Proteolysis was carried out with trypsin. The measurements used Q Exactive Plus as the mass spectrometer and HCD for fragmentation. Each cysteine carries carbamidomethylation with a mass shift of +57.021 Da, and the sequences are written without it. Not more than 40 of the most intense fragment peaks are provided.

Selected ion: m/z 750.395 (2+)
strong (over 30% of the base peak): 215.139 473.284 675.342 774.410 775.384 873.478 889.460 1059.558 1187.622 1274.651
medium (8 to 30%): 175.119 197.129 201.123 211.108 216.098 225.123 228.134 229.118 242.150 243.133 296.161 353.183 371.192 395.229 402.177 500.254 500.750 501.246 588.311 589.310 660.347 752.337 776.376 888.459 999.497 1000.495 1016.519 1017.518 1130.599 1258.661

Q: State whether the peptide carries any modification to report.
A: The answer is no.

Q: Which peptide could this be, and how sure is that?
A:
  EIAGLQLDAGHFTK, near certain

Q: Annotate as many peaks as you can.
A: 215.139 (a(2)+), 225.123 (b(2)-H2O+), 242.150 (internal IAG), 243.133 (b(2)+), 296.161 (b(3)-H2O+), 353.183 (b(4)-H2O+), 371.192 (b(4)+), 395.229 (y(3)+), 500.254 (y(9)-NH3++), 589.310 (y(5)+), 660.347 (y(6)+), 888.459 (y(8)+), 999.497 (y(9)-NH3+), 1016.519 (y(9)+)
Apparently also in the isolation window: VQSQWVVSDGQLR [z=2] - 175.119 (y(1)+), 228.134 (b(2)+), 473.284 (y(4)+), 588.311 (y(5)+), 675.342 (y(6)+), 774.410 (y(7)+), 873.478 (y(8)+), 1059.558 (y(9)+), 1187.622 (y(10)+), 1274.651 (y(11)+)